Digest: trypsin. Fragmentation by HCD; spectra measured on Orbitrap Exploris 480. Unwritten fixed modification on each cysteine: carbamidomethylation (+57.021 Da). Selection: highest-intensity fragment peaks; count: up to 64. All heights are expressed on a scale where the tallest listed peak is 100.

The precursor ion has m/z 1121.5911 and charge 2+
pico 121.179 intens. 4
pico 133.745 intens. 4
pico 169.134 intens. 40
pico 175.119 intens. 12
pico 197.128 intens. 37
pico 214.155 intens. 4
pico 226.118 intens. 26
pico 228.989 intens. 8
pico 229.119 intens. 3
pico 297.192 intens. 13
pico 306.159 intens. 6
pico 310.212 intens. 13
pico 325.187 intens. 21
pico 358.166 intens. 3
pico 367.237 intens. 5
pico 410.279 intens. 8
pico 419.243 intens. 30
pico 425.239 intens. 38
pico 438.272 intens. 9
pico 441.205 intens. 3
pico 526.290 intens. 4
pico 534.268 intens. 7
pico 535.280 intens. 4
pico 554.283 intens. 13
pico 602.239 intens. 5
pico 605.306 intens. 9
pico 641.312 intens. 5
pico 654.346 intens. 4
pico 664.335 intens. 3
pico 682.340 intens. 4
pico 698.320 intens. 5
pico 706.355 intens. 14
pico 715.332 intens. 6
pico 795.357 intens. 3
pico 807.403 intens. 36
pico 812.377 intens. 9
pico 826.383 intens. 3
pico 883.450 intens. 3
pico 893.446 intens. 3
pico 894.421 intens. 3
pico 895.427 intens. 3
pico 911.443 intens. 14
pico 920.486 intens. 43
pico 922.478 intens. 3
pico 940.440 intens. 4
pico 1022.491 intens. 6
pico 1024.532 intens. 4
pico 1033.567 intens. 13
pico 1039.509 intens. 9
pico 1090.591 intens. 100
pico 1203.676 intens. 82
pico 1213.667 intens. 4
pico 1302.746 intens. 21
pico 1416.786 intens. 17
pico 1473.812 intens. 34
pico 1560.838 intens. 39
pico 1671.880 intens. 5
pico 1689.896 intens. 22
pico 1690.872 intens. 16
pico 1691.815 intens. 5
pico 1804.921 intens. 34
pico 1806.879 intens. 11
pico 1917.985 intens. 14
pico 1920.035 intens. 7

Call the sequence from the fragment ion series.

Given a precursor m/z of 1121.5911 and a charge of 2+, the neutral mass equals 2241.168 Da.

The y ladder begins at 19.018 (water plus a proton) and is read from the C-terminus:
y1 175.119: +156.101 = R
y2 306.159: +131.040 = M
y3 419.243: +113.084 = L/I
y4 534.268: +115.025 = D
y5 605.306: +71.038 = A
y6 706.355: +101.049 = T
y7 807.403: +101.048 = T
y8 920.486: +113.083 = L/I
y9 1033.567: +113.081 = L/I
y10 1090.591: +57.024 = G
y11 1203.676: +113.085 = L/I
y12 1302.746: +99.070 = V
y13 1416.786: +114.040 = N
y14 1473.812: +57.026 = G
y15 1560.838: +87.026 = S
y16 1689.896: +129.058 = E
y17 1804.921: +115.025 = D
Gap from the last y ion to MH+: 437.25 = unidentified residues

From a start of one proton (1.007), the b ions read from the N-terminal end:
b 226.118: +225.111 = possibly P + Q (order not shown)
b 325.187: +99.069 = V
b 438.272: +113.085 = L/I
b 682.340: +244.068 = possibly D + E (order not shown)
b 940.440: +258.100 = possibly E + E
b 1039.509: +99.069 = V

Putting the steps together: (225.111 Da)VLDESGNVLGLLTTADLMR. This is not a full sequence. Any L could be I.

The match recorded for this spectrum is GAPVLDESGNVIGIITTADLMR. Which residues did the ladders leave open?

- GAP: calculated 225.111, observed 225.111
Peptide mass: 2241.167 Da (calculated).

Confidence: 99%
Assigned peaks:
169.134 → internal-PV-CO
175.119 → y1
197.128 → internal-PV
226.118 → b3
229.119 → internal-LD
297.192 → a4
306.159 → y2
310.212 → internal-PVL
325.187 → b4
410.279 → a5
419.243 → y3
425.239 → internal-PVLD
438.272 → b5
534.268 → y4
535.280 → b6-H2O
554.283 → internal-PVLDE
605.306 → y5
641.312 → internal-PVLDES
654.346 → a7
664.335 → b7-H2O
682.340 → b7
706.355 → y6
807.403 → y7
920.486 → y8
940.440 → b10
1033.567 → y9
1039.509 → b11
1090.591 → y10
1203.676 → y11
1302.746 → y12
1416.786 → y13
1473.812 → y14
1560.838 → y15
1671.880 → y16-H2O
1689.896 → y16
1804.921 → y17
1917.985 → y18